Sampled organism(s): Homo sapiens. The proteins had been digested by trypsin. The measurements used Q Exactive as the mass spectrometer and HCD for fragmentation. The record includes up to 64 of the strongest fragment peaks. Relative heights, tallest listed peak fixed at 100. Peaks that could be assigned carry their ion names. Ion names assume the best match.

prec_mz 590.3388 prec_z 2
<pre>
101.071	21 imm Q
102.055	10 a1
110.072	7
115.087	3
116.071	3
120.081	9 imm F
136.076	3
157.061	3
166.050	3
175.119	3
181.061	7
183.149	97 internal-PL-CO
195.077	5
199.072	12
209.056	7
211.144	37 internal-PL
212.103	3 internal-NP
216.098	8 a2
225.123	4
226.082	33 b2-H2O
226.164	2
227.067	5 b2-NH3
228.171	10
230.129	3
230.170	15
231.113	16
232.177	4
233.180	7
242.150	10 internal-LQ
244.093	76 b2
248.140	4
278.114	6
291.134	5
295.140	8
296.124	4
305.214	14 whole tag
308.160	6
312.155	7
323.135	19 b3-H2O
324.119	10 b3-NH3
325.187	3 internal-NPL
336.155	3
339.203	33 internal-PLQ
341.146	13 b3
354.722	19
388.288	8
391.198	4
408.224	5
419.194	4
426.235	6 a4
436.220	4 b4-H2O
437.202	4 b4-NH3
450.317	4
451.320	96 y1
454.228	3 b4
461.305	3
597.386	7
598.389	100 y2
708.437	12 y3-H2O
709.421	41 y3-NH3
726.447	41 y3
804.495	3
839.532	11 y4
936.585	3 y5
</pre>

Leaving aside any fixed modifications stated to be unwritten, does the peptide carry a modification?
Yes; a TMTpro tag on K7.

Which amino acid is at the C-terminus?
The residue is lysine (K).

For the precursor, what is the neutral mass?
Computed: 1178.663 Da. Method: (m/z − 1.00728) × 2.

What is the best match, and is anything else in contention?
{"ENPLQFK[TMTpro]": "99%"}

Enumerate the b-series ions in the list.
b2, b3 and b4.

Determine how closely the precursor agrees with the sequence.
The error is +0.9 ppm, given a calculated m/z of 590.3383.

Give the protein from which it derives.
Ezrin (EZR, P15311), residues 73 to 79; the same sequence is also encoded elsewhere (other genes: 1).